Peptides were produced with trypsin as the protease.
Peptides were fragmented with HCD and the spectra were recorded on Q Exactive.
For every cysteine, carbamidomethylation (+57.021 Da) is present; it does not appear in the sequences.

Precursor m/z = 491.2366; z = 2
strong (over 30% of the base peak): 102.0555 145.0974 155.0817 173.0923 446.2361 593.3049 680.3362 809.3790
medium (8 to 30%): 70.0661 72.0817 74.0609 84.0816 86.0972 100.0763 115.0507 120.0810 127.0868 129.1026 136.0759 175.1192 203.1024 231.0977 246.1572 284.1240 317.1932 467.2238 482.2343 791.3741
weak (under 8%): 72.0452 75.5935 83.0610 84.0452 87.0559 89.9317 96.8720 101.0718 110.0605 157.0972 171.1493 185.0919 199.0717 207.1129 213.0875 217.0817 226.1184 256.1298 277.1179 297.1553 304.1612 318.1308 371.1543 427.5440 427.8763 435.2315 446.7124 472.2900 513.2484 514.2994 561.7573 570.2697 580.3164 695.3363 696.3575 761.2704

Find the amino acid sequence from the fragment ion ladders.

For precursor m/z 491.2366 and charge 2+: neutral mass 980.459 Da.

In the y series, reading runs from the C-terminus and begins at water plus a proton (19.018):
y1 175.1192: +156.1014 = R
y2 246.1572: +71.0380 = A
y3 317.1932: +71.0360 = A
y4 446.2361: +129.0429 = E
y5 593.3049: +147.0688 = F
y6 680.3362: +87.0313 = S
y7 809.3790: +129.0428 = E
Last y ion to MH+: 172.09 = possibly A + T

Reading, N- to C-terminus: [172.09 Da]ESFEAAR (unresolved stretches are given as masses).

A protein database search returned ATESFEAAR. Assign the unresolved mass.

Gap 172.09 -> AT (172.085)
Peptide mass: 980.456 Da (calculated).

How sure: confident, 99%
Marked peaks:
y1: 175.1192
y2: 246.1572
y3: 317.1932
y4: 446.2361
y5: 593.3049
y5 2+: 297.1553
y6: 680.3362
y7: 809.3790
b2: 173.0923
y7-H2O: 791.3741
y8-H2O 2+: 446.7124
b2-H2O: 155.0817
b3-H2O: 284.1240
b4-H2O: 371.1543
a2: 145.0974
parent-H2O 2+: 482.2343
internal ES-H2O: 199.0717
internal TE-CO: 203.1024
internal TE-H2O: 213.0875
internal ES: 217.0817
internal TE: 231.0977
internal FE: 277.1179
internal TES: 318.1308
immonium T: 74.0609
immonium E-H2O: 84.0452
immonium E: 102.0555
immonium F: 120.0810